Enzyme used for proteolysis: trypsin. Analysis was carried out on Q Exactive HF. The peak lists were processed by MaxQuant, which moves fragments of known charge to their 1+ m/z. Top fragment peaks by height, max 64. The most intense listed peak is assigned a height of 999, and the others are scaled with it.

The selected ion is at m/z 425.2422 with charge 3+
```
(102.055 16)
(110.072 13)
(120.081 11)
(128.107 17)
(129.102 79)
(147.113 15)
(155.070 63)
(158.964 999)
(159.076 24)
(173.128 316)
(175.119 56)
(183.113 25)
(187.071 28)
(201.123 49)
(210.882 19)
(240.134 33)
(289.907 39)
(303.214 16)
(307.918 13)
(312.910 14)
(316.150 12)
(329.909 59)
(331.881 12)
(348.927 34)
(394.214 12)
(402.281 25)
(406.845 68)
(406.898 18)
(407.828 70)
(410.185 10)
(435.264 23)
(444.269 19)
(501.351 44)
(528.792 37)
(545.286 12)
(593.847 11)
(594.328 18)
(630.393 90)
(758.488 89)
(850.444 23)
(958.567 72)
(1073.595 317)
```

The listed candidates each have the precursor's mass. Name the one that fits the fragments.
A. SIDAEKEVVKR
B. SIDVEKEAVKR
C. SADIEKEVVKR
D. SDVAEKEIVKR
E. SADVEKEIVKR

Best fit: A
Matched b and y fragment ions: 12 for A, 8 for B, 9 for C, 4 for D and 5 for E.

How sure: 99%
Ion assignments:
102.055 → imm E
159.076 → internal DA-28
173.128 → a2
175.119 → y1
183.113 → b2-18
187.071 → internal DA
201.123 → b2
303.214 → y2
316.150 → b3
402.281 → y3
435.264 → y7-18^2+
444.269 → y7^2+
501.351 → y4
528.792 → y9-17^2+
593.847 → y10^2+
630.393 → y5
758.488 → y6
958.567 → y8
1073.595 → y9